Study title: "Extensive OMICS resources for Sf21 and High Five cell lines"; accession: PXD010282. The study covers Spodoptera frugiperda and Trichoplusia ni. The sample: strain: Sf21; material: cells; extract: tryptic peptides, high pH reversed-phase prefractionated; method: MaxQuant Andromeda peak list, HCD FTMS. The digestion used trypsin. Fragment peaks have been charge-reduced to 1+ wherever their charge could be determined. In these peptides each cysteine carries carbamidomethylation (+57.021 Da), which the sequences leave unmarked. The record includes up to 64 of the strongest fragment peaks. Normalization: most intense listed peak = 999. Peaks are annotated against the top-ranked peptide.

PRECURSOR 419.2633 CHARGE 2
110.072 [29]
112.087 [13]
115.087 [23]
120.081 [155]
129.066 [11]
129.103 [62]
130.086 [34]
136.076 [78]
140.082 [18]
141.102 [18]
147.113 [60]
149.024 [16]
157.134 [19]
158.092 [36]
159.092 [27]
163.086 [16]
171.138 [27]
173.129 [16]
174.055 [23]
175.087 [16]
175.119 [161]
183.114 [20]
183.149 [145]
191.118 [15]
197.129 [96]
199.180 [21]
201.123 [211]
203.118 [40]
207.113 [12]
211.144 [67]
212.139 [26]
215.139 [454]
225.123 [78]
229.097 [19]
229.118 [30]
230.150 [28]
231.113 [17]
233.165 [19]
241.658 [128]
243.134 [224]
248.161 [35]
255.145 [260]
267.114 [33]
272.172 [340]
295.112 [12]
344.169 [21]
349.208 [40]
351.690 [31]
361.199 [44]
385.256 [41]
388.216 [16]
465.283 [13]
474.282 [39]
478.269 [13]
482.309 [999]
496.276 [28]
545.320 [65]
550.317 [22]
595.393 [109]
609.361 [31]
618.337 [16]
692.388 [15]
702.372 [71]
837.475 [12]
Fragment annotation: 112.087 = R-NH3 immonium, 158.092 = y1-NH3, 175.119 = y1, 183.149 = internal IP-CO, 211.144 = internal IP, 215.139 = a2, 225.123 = b2-H2O, 241.658 = y4++, 243.134 = b2, 255.145 = y2-NH3, 272.172 = y2, 385.256 = y3, 465.283 = y4-NH3, 482.309 = y4, 595.393 = y5
Candidate: ELIPIPR [98%]
Modified residues: none; Elemental formula: C39H68N10O10; Explained intensity: 64%; Backbone bonds with an ion: 5 of 6; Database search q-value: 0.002; Precursor neutral mass: 836.512 Da; Order not shown by the fragments: E1-L2